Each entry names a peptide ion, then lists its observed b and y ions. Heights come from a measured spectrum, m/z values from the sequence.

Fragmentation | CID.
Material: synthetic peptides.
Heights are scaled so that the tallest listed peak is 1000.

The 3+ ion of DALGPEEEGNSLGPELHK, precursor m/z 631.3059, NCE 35
187.071 (29) [b2] 199.132 (3) [y3 2+] 284.172 (7) [y2] 300.155 (115) [b3] 312.179 (9) [y5 2+] 340.690 (12) [y6 2+]
357.177 (94) [b4] 397.232 (8) [y7 2+] 397.256 (8) [y3] 440.748 (5) [y8 2+] 454.230 (2) [b5] 497.769 (1) [y9 2+]
526.280 (19) [y10 2+] 526.298 (19) [y4] 583.272 (7) [b6] 590.801 (34) [y11 2+] 623.351 (22) [y5] 655.323 (34) [y12 2+]
680.373 (34) [y6] 712.315 (6) [b7] 719.844 (15) [y13 2+] 768.370 (1000) [y14 2+] 793.457 (5) [y7] 841.357 (5) [b8]
853.423 (665) [y16 2+] 873.402 (12) [b17 2+] 880.489 (5) [y8] 888.942 (4) [y17 2+] 898.379 (4) [b9] 994.532 (2) [y9]
1012.422 (2) [b10] 1051.553 (6) [y10] 1099.454 (2) [b11] 1180.596 (2) [y11] 1212.538 (2) [b12] 1269.559 (1) [b13]
1309.638 (1) [y12]

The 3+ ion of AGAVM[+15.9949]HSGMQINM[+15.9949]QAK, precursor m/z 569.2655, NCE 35
200.103 (82) [b3] 218.150 (20) [y2] 247.126 (20) [y4 2+] 292.136 (6) [b6 2+] 299.171 (112) [b4] 304.147 (42) [y5 2+]
346.208 (25) [y3] 360.689 (38) [y6 2+] 364.163 (7) [b8 2+] 424.718 (60) [y7 2+] 429.683 (155) [b9 2+] 446.207 (166) [b5]
490.239 (388) [y8 2+] 493.244 (417) [y4] 493.713 (417) [b10 2+] 550.255 (858) [b11 2+] 607.276 (1000) [b12 2+] 607.287 (1000) [y5]
670.298 (9) [b7] 680.794 (30) [b13 2+] 704.312 (694) [y12 2+] 720.371 (174) [y6] 727.319 (38) [b8] 744.823 (37) [b14 2+]
753.847 (451) [y13 2+] 780.342 (344) [b15 2+] 789.365 (451) [y14 2+] 817.876 (256) [y15 2+] 848.429 (75) [y7] 858.360 (64) [b9]
979.470 (26) [y8] 986.418 (114) [b10] 1036.491 (4) [y9] 1099.502 (18) [b11] 1123.523 (3) [y10] 1360.581 (3) [b13]

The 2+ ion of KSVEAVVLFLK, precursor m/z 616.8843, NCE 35
216.134 (49) [b2] 258.145 (47) [b5 2+] 260.197 (337) [y2] 310.213 (557) [y5 2+] 315.203 (60) [b3] 357.213 (70) [b7 2+]
395.265 (51) [y7 2+] 407.265 (457) [y3] 413.755 (80) [b8 2+] 444.245 (110) [b4] 459.787 (15) [y8 2+] 487.289 (51) [b9 2+]
509.321 (185) [y9 2+] 515.282 (100) [b5] 520.349 (323) [y4] 619.418 (12) [y5] 713.419 (197) [b7] 718.486 (264) [y6]
789.523 (517) [y7] 826.503 (359) [b8] 918.566 (360) [y8] 973.572 (516) [b9] 1017.634 (402) [y9] 1086.656 (566) [b10]
1104.666 (1000) [y10]

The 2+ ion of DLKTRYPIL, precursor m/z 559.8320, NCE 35
229.118 (69) [b2] 245.186 (35) [y2] 331.205 (14) [y5 2+] 342.239 (91) [y3] 357.213 (53) [b3] 389.216 (20) [b6 2+]
437.743 (88) [b7 2+] 445.777 (743) [y7 2+] 458.261 (48) [b4] 494.285 (541) [b8 2+] 502.319 (1000) [y8 2+] 505.302 (64) [y4]
614.362 (56) [b5] 661.403 (114) [y5] 762.451 (539) [y6] 777.425 (120) [b6] 874.478 (23) [b7] 890.546 (84) [y7]
987.562 (41) [b8]

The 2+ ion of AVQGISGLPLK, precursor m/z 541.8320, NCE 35
171.113 (45) [b2] 260.197 (14) [y2] 299.171 (158) [b3] 356.193 (104) [b4] 357.250 (865) [y3] 364.239 (1) [y7 2+]
392.750 (1) [y8 2+] 456.779 (1000) [y9 2+] 469.277 (304) [b5] 470.334 (169) [y4] 506.314 (16) [y10 2+] 527.355 (362) [y5]
556.309 (156) [b6] 613.330 (83) [b7] 614.387 (544) [y6] 726.414 (605) [b8] 727.471 (260) [y7] 784.493 (474) [y8]
823.467 (14) [b9] 912.551 (157) [y9] 936.551 (91) [b10]

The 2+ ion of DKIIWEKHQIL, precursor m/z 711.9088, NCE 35
244.129 (33) [b2] 245.186 (13) [y2] 357.213 (99) [b3] 373.245 (20) [y3] 384.224 (3) [y6 2+] 393.213 (1) [b6 2+]
457.261 (2) [b7 2+] 470.297 (141) [b4] 477.264 (9) [y7 2+] 510.303 (93) [y4] 533.806 (13) [y8 2+] 589.819 (209) [b9 2+]
590.348 (192) [y9 2+] 638.398 (159) [y5] 646.362 (1000) [b10 2+] 654.395 (246) [y10 2+] 656.377 (76) [b5] 767.441 (120) [y6]
785.419 (93) [b6] 913.514 (81) [b7] 953.520 (264) [y7] 1050.573 (29) [b8] 1066.604 (188) [y8] 1178.632 (26) [b9]
1179.688 (58) [y9] 1291.716 (2) [b10]